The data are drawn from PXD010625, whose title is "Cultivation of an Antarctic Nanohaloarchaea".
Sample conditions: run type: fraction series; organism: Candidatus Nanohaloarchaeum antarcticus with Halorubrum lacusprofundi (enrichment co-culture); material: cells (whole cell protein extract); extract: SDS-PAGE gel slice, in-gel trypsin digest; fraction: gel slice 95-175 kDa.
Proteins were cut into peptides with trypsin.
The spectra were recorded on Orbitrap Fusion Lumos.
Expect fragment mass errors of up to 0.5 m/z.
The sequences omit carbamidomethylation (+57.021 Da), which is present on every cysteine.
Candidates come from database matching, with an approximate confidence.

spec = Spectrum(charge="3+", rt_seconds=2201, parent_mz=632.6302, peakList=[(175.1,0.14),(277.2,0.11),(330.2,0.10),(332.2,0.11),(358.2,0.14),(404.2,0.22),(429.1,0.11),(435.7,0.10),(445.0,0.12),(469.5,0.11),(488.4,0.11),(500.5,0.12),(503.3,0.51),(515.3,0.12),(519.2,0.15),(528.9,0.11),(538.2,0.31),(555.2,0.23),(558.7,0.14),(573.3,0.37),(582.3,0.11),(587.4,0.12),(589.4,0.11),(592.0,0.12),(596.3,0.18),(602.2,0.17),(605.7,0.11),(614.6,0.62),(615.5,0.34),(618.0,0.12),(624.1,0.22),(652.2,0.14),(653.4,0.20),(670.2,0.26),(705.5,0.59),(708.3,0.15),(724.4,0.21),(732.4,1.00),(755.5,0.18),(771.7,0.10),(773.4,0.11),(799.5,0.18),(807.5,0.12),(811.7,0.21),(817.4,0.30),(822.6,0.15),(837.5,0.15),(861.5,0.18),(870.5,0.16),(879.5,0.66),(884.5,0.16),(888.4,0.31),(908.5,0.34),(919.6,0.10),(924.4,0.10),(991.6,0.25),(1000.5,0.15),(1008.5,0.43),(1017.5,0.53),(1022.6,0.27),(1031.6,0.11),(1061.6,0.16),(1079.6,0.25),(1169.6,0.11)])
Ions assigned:
| m/z | ion |
|---|---|
| 175.1 | y1 +R |
| 404.2 | y3 +ND |
| 503.3 | y4 +V |
| 732.4 | y6 +TQ |
| 879.5 | y7 +F |
| 1008.5 | y8 +E |
| 1079.6 | y9 +A |
| 884.5 | y15²⁺ |
| 573.3 | b5 |
| 670.2 | b6 +P |
| 817.4 | b7 +F |
| 888.4 | b8 +A |
| 445.0 | b8²⁺ |
| 1017.5 | b9 +E |
| 555.2 | b5-H2O |
| 799.5 | b7-H2O |
| 435.7 | b8-H2O²⁺ |
| 653.4 | y11-H2O²⁺ or b6-NH3 |
| 861.5 | b15²⁺ or y7-H2O |
Rank 1: QLESDPFAEFTQVNDR
Reliability: high, 99%
Elemental formula: C82H122N22O30 | Intensity explained: 44% | Backbone bonds with an ion: 10 of 15 | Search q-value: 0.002 | Precursor neutral mass: 1894.869 Da | Stretches of unproven order: L2-D5, T11-Q12, N14-D15